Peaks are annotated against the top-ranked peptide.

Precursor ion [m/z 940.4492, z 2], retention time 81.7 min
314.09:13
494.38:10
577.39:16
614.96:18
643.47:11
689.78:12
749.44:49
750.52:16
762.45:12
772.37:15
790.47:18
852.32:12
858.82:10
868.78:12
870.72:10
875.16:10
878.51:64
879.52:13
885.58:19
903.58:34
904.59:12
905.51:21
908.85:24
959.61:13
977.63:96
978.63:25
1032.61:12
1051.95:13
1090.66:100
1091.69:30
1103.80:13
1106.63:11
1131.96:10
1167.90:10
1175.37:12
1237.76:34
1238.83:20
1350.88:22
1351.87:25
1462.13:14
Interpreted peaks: 577.39 (y7), 749.44 (y9), 878.51 (y10), 977.63 (y11), 1090.66 (y12), 1237.76 (y13), 1350.88 (y14), 643.47 (b6), 790.47 (b7), 903.58 (b8), 959.61 (y11-H2O), 772.37 (b7-H2O), 885.58 (b8-H2O), 762.45 (a7), 750.52 (y9+i), 879.52 (y10+i), 904.59 (b8+i), 978.63 (y11+i), 1091.69 (y12+i), 1238.83 (y13+i)
Leading candidate: PSESELFIVEGDSAGGSAK
Certainty: 0.99
Mods: none | Formula: C80H126N20O32 | Monoisotopic mass: 1878.8847 Da | Intensity explained: 69% | Backbone bonds with an ion: 7 of 18 | Organism: Haloferax volcanii | Measured neutral mass: 1878.884 Da

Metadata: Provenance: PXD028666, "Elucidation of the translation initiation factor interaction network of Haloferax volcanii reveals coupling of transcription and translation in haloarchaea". Sample organism: Haloferax volcanii. Sample details: material: cytoplasmic extract, nickel affinity eluate; extract: His6-tag co-affinity isolation, tryptic digest. The peptides come from proteins digested with trypsin. The instrument was LTQ Orbitrap Velos, and the fragmentation method was CID. Fragments were measured at unit resolution, so match them within 0.5 m/z.